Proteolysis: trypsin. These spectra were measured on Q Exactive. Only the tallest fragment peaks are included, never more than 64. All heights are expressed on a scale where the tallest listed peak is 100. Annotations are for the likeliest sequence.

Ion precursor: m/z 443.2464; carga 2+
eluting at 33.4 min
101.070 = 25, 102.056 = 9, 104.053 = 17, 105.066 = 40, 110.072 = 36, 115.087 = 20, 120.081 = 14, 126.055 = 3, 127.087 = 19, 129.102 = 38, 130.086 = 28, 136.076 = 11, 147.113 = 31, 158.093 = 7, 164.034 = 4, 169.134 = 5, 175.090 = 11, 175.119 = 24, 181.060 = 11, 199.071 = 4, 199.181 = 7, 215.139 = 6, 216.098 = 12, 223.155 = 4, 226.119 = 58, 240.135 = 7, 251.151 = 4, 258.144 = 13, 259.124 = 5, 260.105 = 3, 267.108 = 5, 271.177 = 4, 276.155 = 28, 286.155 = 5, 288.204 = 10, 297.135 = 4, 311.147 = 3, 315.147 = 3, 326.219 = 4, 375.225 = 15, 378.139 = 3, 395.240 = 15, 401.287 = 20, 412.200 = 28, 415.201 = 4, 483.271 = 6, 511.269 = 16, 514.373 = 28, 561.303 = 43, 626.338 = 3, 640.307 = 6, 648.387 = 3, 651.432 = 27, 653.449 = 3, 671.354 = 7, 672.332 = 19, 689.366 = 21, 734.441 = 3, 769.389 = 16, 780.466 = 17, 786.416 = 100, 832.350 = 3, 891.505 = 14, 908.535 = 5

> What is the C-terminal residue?
The residue is lysine (K).

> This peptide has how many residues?
Length: 7 residues.

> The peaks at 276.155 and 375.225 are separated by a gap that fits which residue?
The two peaks differ by 99.070; this matches valine (V), residue mass 99.068.

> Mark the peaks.
ion	m/z
y6	786.416
y4	561.303
y1-H2O	129.102
y1	147.113
internal PQW	412.200
y1-NH3	130.086
y2	276.155
immonium Q	101.070
y5	689.366
y5-NH3	672.332
b4	511.269
y6-NH3	769.389
y3	375.225
y2-H2O	258.144
immonium E	102.056
y5-H2O	671.354
a4	483.271
internal PQWVE	640.307
a2	169.134
internal WVE	415.201

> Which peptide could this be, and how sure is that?
VPQWVEK 99%
Likely interfering peptide: SQAMQEHIILR (3+), giving y1 175.119, b2 216.098, y2 288.204, y3 401.287, y4 514.373, y5 651.432, y7 908.535